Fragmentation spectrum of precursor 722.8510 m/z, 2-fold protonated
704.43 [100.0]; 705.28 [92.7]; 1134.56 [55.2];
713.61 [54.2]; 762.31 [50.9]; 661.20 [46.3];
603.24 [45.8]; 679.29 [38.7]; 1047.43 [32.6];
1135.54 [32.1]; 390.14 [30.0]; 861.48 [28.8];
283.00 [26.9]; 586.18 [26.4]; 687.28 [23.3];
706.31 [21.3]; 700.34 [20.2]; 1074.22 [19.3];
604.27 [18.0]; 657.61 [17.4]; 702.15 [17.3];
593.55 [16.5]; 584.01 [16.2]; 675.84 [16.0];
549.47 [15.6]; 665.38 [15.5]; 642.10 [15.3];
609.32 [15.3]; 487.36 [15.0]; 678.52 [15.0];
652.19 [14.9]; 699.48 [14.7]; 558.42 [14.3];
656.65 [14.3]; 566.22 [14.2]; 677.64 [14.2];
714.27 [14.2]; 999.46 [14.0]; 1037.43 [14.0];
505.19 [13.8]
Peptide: FYSGEVTGTIDQK - 99%
PTMs: none | Monoisotopic mass: 1443.6882 Da | Error: -0.5 ppm | Share of listed intensity explained: 40% | Bonds covered: 6 of 12 | Measured neutral mass: 1443.687 Da | Termini: one end was not made by the enzyme | Stretches of unproven order: F1-Y2, G4-E5, G8-I10, D11-K13
Assigned peaks: y3 (390.14) | y6 (661.20) | y7 (762.31) | y8 (861.48) | y10 (1047.43) | y11 (1134.56) | b5 (584.01) | y5-H2O (586.18) | b5-H2O (566.22) | b10-H2O (1037.43) | a2 (283.00) | prec-H2O 2+ (713.61) | y11 isotope (1135.54)

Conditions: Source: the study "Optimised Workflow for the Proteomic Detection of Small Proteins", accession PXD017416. Sample conditions: organism: Bacillus subtilis; strain: 168 trp+; material: cells; extract: Arg-C digest; method: LTQ Orbitrap Elite, CID. Spectra were acquired by CID fragmentation. Low-resolution MS/MS; allow 0.5 m/z on fragment masses.